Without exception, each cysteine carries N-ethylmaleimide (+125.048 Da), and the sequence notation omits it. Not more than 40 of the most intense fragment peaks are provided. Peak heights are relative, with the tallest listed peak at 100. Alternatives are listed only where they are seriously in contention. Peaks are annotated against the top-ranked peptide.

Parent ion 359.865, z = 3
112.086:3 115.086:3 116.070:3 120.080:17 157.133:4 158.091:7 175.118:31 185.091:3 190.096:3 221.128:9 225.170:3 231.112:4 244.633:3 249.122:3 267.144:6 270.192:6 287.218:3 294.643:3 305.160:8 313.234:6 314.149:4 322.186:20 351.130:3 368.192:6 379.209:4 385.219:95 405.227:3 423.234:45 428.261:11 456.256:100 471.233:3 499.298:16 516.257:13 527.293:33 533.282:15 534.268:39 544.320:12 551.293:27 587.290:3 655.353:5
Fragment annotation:
- 456.256: b4
- 385.219: b3
- 423.234: y3
- 534.268: y4-NH3
- 527.293: b5
- 175.118: y1
- 551.293: y4
- 322.186: y2
- 120.080: imm(F)
- 499.298: a5
- 533.282: y4-H2O
- 428.261: a4
- 221.128: internal TF-CO
- 305.160: y2-NH3
- 158.091: y1-NH3
- 270.192: b2
- 267.144: y4-H2O^2
- 368.192: b3-NH3
- 655.353: b6
- 231.112: internal TF-H2O
- 112.086: imm(R-NH3)
- 405.227: y3-H2O
- 249.122: internal TF
Candidates:
#1 RLDAAQTFR, 99%
PTMs: none; Matched intensity: 87%; Measured neutral mass: 1076.573 Da

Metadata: Species listed for the study: Yarrowia lipolytica and Rhodotorula toruloides. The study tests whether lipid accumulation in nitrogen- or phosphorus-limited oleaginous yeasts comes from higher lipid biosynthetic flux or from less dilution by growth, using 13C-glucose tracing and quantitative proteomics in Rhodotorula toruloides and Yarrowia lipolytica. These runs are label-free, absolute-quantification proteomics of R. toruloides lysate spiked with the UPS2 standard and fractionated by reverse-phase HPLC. Cleaved with trypsin. Fragmentation = HCD.